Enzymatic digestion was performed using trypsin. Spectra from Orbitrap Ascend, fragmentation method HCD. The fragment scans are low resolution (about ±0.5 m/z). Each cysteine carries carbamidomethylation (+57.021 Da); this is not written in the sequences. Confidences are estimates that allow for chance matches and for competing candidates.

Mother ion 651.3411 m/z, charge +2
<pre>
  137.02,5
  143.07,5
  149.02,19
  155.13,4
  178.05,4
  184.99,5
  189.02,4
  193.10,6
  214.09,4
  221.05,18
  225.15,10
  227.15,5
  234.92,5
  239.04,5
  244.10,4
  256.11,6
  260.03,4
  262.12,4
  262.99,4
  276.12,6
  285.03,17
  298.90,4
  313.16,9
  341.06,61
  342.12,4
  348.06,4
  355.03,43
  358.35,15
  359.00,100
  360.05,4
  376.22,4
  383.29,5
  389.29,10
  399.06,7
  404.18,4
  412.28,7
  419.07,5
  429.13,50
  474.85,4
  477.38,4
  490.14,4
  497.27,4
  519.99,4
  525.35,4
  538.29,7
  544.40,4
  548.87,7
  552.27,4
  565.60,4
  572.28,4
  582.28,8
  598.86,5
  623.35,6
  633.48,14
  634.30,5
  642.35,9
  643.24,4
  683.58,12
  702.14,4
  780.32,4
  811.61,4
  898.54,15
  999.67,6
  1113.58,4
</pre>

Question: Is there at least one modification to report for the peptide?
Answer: Yes, the following: a heavy SILAC label on K13.

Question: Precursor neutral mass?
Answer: Result 1300.668 Da; calc: (m/z − 1.00728) × 2.

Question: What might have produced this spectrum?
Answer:
1. STNTSQTGLVGTK(+8) [firm]

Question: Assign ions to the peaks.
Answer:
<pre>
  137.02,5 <n/a>
  143.07,5 <n/a>
  149.02,19 <n/a>
  155.13,4 <y1>
  178.05,4 <n/a>
  184.99,5 <n/a>
  189.02,4 <b2>
  193.10,6 <n/a>
  214.09,4 <n/a>
  221.05,18 <n/a>
  225.15,10 <n/a>
  227.15,5 <n/a>
  234.92,5 <n/a>
  239.04,5 <n/a>
  244.10,4 <n/a>
  256.11,6 <y2>
  260.03,4 <n/a>
  262.12,4 <n/a>
  262.99,4 <n/a>
  276.12,6 <n/a>
  285.03,17 <b3-H2O>
  298.90,4 <n/a>
  313.16,9 <y3>
  341.06,61 <n/a>
  342.12,4 <n/a>
  348.06,4 <n/a>
  355.03,43 <n/a>
  358.35,15 <n/a>
  359.00,100 <n/a>
  360.05,4 <n/a>
  376.22,4 <a4>
  383.29,5 <n/a>
  389.29,10 <n/a>
  399.06,7 <n/a>
  404.18,4 <b4>
  412.28,7 <y4>
  419.07,5 <n/a>
  429.13,50 <n/a>
  474.85,4 <n/a>
  477.38,4 <n/a>
  490.14,4 <n/a>
  497.27,4 <n/a>
  519.99,4 <n/a>
  525.35,4 <y5>
  538.29,7 <n/a>
  544.40,4 <n/a>
  548.87,7 <n/a>
  552.27,4 <n/a>
  565.60,4 <n/a>
  572.28,4 <n/a>
  582.28,8 <y6>
  598.86,5 <n/a>
  623.35,6 <n/a>
  633.48,14 <n/a>
  634.30,5 <n/a>
  642.35,9 <precursor-H2O 2+>
  643.24,4 <n/a>
  683.58,12 <y7>
  702.14,4 <n/a>
  780.32,4 <n/a>
  811.61,4 <y8>
  898.54,15 <y9>
  999.67,6 <y10>
  1113.58,4 <y11>
</pre>

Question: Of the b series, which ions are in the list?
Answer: b2 and b4.

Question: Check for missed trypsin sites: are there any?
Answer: No.

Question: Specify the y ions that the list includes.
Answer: y1, y2, y3, y4, y5, y6, y7, y8, y9, y10 and y11.